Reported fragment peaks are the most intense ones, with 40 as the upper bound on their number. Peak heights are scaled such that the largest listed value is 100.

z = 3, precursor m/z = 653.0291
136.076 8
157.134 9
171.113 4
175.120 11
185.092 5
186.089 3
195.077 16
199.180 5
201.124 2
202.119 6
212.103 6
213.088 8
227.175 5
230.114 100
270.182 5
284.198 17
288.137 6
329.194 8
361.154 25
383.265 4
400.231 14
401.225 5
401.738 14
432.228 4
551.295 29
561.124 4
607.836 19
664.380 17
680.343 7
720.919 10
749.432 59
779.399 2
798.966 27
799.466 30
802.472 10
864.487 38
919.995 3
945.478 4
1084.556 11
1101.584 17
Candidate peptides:
* TQMVGLLLPSDFLGRPGR, confident
Modified residues: none
Share of listed intensity explained: 87%
Backbone bonds with an ion: 10 of 17
Protein's organism: Paracoccus denitrificans
Measured neutral mass: 1956.065 Da
Residues the ladder does not order: T1-Q2, P9-D11, F12-R15, P16-G17
Peak assignments: 175.120 -> y1, 329.194 -> y3, 802.472 -> y7, 401.738 -> y7 2+, 1101.584 -> y10, 551.295 -> y10 2+, 607.836 -> y11 2+, 664.380 -> y12 2+, 720.919 -> y13 2+, 749.432 -> y14 2+, 798.966 -> y15 2+, 864.487 -> y16 2+, 230.114 -> b2, 361.154 -> b3, 1084.556 -> y10-NH3, 919.995 -> y17-NH3 2+, 212.103 -> b2-H2O, 213.088 -> b2-NH3, 202.119 -> a2, 171.113 -> internal-GL, 185.092 -> internal-PS, 199.180 -> internal-LL-CO, 227.175 -> internal-LL, 270.182 -> internal-VGL, 284.198 -> internal-GLL, 288.137 -> internal-MVG, 383.265 -> internal-VGLL, 401.225 -> internal-MVGL, 799.466 -> y15 2+ isotope

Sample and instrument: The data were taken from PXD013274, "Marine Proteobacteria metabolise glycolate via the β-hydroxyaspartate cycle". This sample is of Paracoccus denitrificans PD1222 origin. Conditions of this sample: strain: PD1222; material: cells; time: mid-exponential phase; extract: SDS lysate, tryptic peptides (SP3). The protease here was trypsin. The instrument was Q Exactive.